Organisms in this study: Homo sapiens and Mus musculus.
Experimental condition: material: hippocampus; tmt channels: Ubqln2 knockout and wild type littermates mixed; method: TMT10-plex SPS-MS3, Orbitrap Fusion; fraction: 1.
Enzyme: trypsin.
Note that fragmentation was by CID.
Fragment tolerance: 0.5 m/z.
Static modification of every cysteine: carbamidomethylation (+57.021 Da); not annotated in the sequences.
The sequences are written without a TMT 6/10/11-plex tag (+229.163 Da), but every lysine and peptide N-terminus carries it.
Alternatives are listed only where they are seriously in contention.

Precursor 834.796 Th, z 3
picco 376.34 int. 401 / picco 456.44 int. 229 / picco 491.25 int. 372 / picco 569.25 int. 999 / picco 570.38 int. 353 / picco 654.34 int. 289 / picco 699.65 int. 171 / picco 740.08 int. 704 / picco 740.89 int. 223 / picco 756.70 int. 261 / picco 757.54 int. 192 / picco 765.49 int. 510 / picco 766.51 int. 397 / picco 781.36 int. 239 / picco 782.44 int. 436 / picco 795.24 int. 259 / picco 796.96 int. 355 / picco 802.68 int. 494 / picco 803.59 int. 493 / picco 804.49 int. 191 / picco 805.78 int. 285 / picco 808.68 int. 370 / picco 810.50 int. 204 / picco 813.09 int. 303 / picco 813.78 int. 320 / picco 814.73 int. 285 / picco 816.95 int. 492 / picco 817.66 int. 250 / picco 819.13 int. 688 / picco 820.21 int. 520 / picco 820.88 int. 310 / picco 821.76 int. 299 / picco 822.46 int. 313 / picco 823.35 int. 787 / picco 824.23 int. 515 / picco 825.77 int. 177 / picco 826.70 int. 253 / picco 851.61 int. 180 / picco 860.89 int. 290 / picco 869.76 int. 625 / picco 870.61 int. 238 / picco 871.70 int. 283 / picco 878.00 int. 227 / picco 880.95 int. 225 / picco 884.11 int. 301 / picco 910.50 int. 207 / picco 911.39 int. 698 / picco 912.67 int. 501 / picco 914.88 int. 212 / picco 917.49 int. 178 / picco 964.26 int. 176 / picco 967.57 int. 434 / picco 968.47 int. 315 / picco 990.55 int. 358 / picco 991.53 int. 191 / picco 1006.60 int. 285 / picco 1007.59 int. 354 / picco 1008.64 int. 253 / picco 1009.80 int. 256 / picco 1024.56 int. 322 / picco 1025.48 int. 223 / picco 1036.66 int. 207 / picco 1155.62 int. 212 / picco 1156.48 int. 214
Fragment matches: 376.34 y1 | 456.44 b2 or y5^2 | 491.25 y2 | 569.25 b3 | 570.38 b3 isotope | 654.34 y3 | 699.65 y9^2 | 740.08 b13^2 | 756.70 y11^2 | 765.49 b5 | 782.44 y4 | 796.96 b14^2 | 822.46 b6 | 869.76 y14^2 | 911.39 y5 | 967.57 y16^2 | 990.55 b8 | 991.53 b8 isotope | 1006.60 b17^2 or y6-H2O | 1024.56 y6 | 1025.48 y6 isotope | 1155.62 y7
Leading candidate: LILPVGPAGGN(deam)QMLEQYDK
Confidence: likely
Close rivals: LILPVGPAGGNQ(deam)MLEQYDK - long shot
Same sequence; the site is what is uncertain.